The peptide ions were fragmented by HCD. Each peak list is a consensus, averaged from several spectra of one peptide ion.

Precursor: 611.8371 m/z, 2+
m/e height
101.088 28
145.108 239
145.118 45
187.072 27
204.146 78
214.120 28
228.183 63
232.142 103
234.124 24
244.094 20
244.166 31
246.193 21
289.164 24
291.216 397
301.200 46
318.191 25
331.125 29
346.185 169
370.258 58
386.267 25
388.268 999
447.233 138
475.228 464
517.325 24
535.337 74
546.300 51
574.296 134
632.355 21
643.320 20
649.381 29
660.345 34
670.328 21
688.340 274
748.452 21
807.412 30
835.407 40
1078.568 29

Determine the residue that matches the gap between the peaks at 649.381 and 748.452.
The gap equals 99.071 and corresponds to valine (V), which has a residue mass of 99.068.

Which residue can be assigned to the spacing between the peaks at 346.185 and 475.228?
Subtraction gives 129.043, which matches the residue mass of glutamate (E) (129.043).

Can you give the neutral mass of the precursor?
The calculation (m/z − 1.00728) × 2 returns 1221.660 Da.

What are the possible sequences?
- [+144.1021]-SGGEVNFPK[+144.1021]: 0.99

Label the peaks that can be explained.
145.11 = tag ion | 187.07 = internal-GE | 204.15 = a1 | 214.12 = internal-VN | 232.14 = b1 | 244.09 = internal-GGE | 289.16 = b2 | 291.22 = y1 | 318.19 = a3 | 346.19 = b3 | 370.26 = y2-H2O | 388.27 = y2 | 447.23 = a4 | 475.23 = b4 | 517.33 = y3-H2O | 535.34 = y3 | 546.30 = a5 | 574.30 = b5 | 632.36 = y4-NH3 | 649.38 = y4 | 660.35 = a6 | 670.33 = b6-H2O | 688.34 = b6 | 748.45 = y5 | 807.41 = a7 | 835.41 = b7